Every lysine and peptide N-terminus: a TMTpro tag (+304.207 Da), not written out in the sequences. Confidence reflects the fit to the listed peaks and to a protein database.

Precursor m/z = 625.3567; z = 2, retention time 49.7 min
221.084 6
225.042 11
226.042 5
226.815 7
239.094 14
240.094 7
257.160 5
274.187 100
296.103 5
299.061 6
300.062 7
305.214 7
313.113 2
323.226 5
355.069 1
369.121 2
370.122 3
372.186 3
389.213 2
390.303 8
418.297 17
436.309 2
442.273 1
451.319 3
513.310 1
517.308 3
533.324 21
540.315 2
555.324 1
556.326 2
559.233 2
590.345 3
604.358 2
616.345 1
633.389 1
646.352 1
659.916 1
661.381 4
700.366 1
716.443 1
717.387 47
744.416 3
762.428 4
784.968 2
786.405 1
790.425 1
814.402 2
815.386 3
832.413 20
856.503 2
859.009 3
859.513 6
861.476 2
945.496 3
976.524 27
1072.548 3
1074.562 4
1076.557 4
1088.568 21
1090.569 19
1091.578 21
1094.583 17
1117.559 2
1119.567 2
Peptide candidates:
1) IN(+0.98)GATVDVR - very high
Modified residues: deamidation on N2; Calculated monoisotopic mass: 1248.6999 Da; Intensity explained: 56%; Bonds covered: 7 of 8; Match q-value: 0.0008; Neutral mass: 1248.699 Da; Order not fixed by the main ion series: V8-R9
Peak identities: 257.16 [y2-NH3] | 274.19 [y2] | 305.21 [tag ion] | 372.19 [y3-NH3] | 389.21 [y3] | 390.30 [a1] | 418.30 [b1] | 533.32 [b2] | 590.35 [b3] | 616.35 [p-H2O^2] | 633.39 [a4] | 661.38 [b4] | 700.37 [y7-NH3] | 717.39 [y7] | 744.42 [b5-H2O] | 762.43 [b5] | 814.40 [y8-H2O] | 815.39 [y8-NH3] | 832.41 [y8] | 976.52 [b7]

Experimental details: Cleaved with trypsin. The peptides were measured on Orbitrap Fusion Lumos.